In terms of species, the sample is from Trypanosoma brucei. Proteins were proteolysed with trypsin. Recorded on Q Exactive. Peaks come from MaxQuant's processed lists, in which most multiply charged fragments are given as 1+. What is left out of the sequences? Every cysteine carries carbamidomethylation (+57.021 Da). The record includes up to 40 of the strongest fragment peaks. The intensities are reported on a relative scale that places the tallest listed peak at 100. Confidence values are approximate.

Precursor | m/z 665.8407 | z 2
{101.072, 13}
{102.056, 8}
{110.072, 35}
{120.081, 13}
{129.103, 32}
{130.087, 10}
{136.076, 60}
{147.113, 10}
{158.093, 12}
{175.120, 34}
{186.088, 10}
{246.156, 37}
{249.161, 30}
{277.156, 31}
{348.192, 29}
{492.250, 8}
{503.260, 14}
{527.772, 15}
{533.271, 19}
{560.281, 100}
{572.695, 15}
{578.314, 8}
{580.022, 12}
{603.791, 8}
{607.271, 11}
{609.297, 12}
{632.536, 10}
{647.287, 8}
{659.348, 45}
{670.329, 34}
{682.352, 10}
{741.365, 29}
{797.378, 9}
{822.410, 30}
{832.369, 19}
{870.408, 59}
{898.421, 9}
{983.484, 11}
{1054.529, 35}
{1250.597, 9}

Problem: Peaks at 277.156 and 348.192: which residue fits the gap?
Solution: Gap of 71.036 observed, consistent with residue mass 71.037 for alanine (A).

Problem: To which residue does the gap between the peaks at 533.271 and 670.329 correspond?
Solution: It works out to 137.058, which fits histidine (H) (residue mass 137.059).

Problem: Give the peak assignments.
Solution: 175.120: y1+; 246.156: y2+; 533.271: y5+; 670.329: y6+; 741.365: y7+; 870.408: y8+; 983.484: y9+; 492.250: y9++; 1054.529: y10+; 527.772: y10++; 609.297: y11++; 277.156: b2+; 348.192: b3+; 158.093: y1-NH3+; 249.161: a2+; 102.056: immonium E; 110.072: immonium H; 136.076: immonium Y

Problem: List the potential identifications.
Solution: {"LYAIEAHSAEAR": 0.99}